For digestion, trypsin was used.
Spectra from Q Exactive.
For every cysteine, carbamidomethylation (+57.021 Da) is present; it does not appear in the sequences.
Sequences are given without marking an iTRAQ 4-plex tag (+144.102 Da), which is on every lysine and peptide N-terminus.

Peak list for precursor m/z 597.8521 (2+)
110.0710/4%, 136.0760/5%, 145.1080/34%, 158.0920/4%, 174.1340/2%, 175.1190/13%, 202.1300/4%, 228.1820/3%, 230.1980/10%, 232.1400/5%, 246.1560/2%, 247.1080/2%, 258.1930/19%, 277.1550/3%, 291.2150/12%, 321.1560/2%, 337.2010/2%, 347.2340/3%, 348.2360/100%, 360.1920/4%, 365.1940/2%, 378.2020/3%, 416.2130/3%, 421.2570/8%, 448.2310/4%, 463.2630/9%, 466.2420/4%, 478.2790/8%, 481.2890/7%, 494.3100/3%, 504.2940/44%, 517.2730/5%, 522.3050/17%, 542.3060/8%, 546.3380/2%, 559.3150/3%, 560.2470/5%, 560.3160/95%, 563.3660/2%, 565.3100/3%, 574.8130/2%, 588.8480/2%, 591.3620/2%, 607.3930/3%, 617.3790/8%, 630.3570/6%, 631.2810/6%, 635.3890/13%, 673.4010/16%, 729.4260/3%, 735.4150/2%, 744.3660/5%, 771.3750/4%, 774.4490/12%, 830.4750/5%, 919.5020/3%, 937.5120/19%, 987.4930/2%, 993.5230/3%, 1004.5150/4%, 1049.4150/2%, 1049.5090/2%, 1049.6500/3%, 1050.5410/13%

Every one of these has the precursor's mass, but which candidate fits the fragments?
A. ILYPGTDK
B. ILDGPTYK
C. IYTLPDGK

The answer is C, IYTLPDGK. Matching the b and y ions to the spectrum gives 3 for A, 3 for B and 12 for C.

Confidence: 0.99
Explained peaks: [(136.0760, "imm(Y)"), (145.1080, "whole tag"), (230.1980, "a1"), (258.1930, "b1"), (291.2150, "y1"), (337.2010, "y5²⁺"), (348.2360, "y2"), (360.1920, "internal-YTL-H2O"), (378.2020, "internal-YTL"), (421.2570, "b2"), (463.2630, "y3"), (494.3100, "a3"), (504.2940, "b3-H2O"), (522.3050, "b3"), (542.3060, "y4-H2O"), (560.3160, "y4"), (588.8480, "precursor-H2O²⁺"), (607.3930, "a4"), (617.3790, "b4-H2O"), (635.3890, "b4"), (673.4010, "y5"), (774.4490, "y6"), (919.5020, "y7-H2O"), (937.5120, "y7")]